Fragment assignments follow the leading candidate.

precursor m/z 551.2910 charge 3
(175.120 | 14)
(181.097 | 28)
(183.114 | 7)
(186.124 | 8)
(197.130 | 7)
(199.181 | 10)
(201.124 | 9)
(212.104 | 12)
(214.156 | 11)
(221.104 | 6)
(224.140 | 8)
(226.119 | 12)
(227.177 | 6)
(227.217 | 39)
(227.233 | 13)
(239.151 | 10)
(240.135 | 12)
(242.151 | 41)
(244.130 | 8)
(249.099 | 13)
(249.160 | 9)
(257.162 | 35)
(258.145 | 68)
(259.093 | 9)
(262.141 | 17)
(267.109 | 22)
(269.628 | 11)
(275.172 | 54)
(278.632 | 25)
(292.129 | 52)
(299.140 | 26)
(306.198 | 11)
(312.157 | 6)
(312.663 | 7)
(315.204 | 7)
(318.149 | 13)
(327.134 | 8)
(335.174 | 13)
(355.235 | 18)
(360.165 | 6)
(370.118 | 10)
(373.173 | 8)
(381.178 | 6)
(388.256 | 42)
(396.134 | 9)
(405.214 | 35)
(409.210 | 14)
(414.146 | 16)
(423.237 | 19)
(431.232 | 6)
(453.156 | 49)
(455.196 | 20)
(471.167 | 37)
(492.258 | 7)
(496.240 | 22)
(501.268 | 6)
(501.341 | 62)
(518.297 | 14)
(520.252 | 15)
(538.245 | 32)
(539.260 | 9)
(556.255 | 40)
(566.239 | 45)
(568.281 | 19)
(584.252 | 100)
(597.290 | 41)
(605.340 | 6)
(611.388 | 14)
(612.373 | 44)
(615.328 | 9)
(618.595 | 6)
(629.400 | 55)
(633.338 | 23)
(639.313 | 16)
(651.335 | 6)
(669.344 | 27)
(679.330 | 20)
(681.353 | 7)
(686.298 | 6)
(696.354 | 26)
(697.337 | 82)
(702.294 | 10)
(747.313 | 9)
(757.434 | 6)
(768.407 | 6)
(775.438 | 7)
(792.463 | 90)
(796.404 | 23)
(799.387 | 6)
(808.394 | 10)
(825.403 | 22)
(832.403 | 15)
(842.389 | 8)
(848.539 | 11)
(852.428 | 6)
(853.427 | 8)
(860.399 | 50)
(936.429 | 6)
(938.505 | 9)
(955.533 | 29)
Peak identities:
* 275.172 = y2
* 388.256 = y3
* 501.341 = y4
* 629.400 = y5
* 315.204 = y5++
* 792.463 = y6
* 955.533 = y7
* 267.109 = b2
* 414.146 = b3
* 471.167 = b4
* 584.252 = b5
* 697.337 = b6
* 860.399 = b7
* 257.162 = y2-H2O
* 258.145 = y2-NH3
* 612.373 = y5-NH3
* 775.438 = y6-NH3
* 938.505 = y7-NH3
* 249.099 = b2-H2O
* 396.134 = b3-H2O
* 453.156 = b4-H2O
* 520.252 = b5-CH4SO
* 566.239 = b5-H2O
* 633.338 = b6-CH4SO
* 679.330 = b6-H2O
* 796.404 = b7-CH4SO
* 842.389 = b7-H2O
* 556.255 = a5
* 669.344 = a6
* 832.403 = a7
* 199.181 = internal LL-CO
* 214.156 = internal QL-CO
* 227.177 = internal LL
* 242.151 = internal QL
* 292.129 = internal YQ
* 299.140 = internal YY-CO
* 318.149 = internal M[Oxidation]GL
* 327.134 = internal YY
* 355.235 = internal QLI
* 405.214 = internal YQL
* 431.232 = internal M[Oxidation]GLL
* 455.196 = internal YYQ
* 518.297 = internal YQLI
* 568.281 = internal LYYQ
Possible identities:
1) EHM[Oxidation]GLLYYQLIQK: 0.99
Chemical formula: C76H118N18O21S | Theoretical neutral mass: 1650.8440 Da | Precursor mass error: +4.4 ppm | Intensity explained: 67% | Cleavages seen: 10 of 12 | Protein: Eukaryotic translation initiation factor 4 gamma 3 isoform X1 (eif4g3a, A0A8M3BDQ6) | Residues: 1404-1416 | Taxon: Danio rerio | Neutral mass: 1650.851 Da | Residues the ladder does not order: E1-H2, Q12-K13

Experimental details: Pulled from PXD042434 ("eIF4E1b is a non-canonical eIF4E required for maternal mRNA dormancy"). The sample under study is from Danio rerio. Enzymatic digestion was performed using trypsin. Fragmentation: HCD.